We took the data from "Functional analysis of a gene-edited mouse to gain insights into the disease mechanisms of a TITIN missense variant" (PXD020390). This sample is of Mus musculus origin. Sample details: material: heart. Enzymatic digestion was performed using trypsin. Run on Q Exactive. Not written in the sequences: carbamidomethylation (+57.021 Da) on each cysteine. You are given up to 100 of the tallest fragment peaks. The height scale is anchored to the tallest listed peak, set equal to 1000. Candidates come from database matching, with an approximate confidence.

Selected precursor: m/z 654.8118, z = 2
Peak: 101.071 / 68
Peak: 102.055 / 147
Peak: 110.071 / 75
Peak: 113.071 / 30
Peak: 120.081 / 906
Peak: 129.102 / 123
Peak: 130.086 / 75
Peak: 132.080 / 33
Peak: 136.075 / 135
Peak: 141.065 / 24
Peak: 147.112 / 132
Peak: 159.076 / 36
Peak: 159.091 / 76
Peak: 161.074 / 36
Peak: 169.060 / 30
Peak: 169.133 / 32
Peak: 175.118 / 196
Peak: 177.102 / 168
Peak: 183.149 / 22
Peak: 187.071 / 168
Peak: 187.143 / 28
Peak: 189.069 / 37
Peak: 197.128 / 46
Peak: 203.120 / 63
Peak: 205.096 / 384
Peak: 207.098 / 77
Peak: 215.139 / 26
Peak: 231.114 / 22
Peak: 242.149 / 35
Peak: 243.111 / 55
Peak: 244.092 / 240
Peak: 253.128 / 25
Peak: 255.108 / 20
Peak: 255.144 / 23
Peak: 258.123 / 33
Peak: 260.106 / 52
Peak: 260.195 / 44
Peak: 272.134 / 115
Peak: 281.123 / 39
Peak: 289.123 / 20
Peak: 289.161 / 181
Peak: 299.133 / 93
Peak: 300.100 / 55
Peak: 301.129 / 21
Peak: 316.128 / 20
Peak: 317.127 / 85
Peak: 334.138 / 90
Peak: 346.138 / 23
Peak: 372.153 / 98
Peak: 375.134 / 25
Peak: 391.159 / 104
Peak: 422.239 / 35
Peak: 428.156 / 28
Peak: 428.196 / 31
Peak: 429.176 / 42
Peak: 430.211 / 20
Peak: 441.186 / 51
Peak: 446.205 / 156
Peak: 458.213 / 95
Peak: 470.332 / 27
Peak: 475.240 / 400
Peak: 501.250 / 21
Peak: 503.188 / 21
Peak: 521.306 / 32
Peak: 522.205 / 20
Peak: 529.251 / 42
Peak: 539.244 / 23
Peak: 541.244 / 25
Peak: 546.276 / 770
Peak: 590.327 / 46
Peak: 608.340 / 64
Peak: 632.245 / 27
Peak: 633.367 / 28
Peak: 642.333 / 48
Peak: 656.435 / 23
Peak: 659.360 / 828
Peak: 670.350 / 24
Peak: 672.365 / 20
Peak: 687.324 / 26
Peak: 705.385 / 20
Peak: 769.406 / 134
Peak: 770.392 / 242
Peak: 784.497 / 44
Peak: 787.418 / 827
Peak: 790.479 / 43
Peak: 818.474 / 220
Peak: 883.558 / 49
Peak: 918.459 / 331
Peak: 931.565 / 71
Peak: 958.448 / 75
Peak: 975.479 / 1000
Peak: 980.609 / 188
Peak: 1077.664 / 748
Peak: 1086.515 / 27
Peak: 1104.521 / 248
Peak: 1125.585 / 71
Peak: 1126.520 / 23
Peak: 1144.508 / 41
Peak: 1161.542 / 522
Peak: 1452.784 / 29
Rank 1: FGEGMQLAWNR
Assignment confidence: secure
Modifications: none | Formula: C58H85N17O16S | Precursor error: +0.7 ppm | Intensity explained: 70% | Backbone bonds with an ion: 10 of 10 | Protein match: Desmoplakin (Dsp, E9Q557) | Protein positions: 107-117
Ions assigned:
101.07  imm. Q
102.06  imm. E
120.08  imm. F
159.08  internal GE-CO
159.09  imm. W
161.07  internal GM-CO
169.06  internal GE-H2O
175.12  y1
177.10  a2
187.07  internal GE
189.07  internal GM
205.10  b2
242.15  internal QL
244.09  internal GEG
258.12  internal AW
260.11  internal MQ
272.13  y2-NH3
289.16  y2
301.13  internal WN
316.13  b3-H2O
317.13  internal GMQ
334.14  b3
375.13  internal GEGM
391.16  b4
430.21  internal GMQL
458.21  y3-NH3
475.24  y3
522.21  b5
529.25  y4-NH3
546.28  y4
632.25  b6-H2O
642.33  y5-NH3
659.36  y5
770.39  y6-NH3
787.42  y6
918.46  y7
958.45  y8-NH3
975.48  y8
1086.52  y9-H2O
1104.52  y9
1144.51  y10-NH3
1161.54  y10